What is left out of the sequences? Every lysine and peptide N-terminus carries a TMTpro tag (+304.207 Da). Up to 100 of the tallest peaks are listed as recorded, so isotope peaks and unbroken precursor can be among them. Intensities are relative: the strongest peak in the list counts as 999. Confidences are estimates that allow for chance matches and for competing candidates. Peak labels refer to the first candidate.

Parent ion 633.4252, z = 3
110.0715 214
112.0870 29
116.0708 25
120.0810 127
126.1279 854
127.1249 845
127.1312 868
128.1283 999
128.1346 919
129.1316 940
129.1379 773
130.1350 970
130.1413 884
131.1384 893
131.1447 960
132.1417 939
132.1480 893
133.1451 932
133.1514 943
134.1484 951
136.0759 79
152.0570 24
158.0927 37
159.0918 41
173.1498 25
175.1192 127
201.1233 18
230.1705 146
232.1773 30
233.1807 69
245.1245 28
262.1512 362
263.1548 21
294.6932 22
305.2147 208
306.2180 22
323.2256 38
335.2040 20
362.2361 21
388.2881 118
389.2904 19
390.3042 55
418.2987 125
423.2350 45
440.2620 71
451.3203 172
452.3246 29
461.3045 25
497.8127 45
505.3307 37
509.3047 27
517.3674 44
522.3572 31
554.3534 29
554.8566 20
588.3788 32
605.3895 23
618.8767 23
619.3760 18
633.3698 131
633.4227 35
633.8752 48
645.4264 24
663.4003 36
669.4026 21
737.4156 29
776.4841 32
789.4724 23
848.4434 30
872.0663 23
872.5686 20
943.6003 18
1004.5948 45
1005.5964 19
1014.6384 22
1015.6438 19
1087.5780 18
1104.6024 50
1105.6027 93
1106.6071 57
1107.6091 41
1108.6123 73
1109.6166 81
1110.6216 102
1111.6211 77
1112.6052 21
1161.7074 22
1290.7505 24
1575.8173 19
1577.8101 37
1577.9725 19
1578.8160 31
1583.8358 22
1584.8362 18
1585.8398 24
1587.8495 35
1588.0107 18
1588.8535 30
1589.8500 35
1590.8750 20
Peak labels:
y1 +K 451.3203
y7³⁺ 461.3045
b1 +L 418.2987
b2 +V 517.3674
b3 +Q 645.4264
b5 +GS 789.4724
a1 390.3042
prec³⁺ 633.4227
tag ion 305.2147
reporter 126.1279
reporter 127.1249
reporter 127.1312
reporter 128.1283
reporter 128.1346
reporter 129.1316
reporter 129.1379
reporter 130.1350
reporter 130.1413
reporter 131.1384
reporter 131.1447
reporter 132.1417
reporter 132.1480
reporter 133.1451
reporter 133.1514
reporter 134.1484
tag ion 13C 306.2180
y1 13C 452.3246
Rank 1: LVQGSILKK, probability 90%
Mods: only the fixed ones | Backbone bonds with an ion: 5 of 8 | Taxon: Homo sapiens

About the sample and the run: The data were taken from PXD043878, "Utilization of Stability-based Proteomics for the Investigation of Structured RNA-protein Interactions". In terms of species, the sample is from Homo sapiens. The sample: strain: LNCaP; material: nuclear lysate. Digestion protease: trypsin. Spectra were acquired by HCD fragmentation; the instrument was Orbitrap Exploris 480.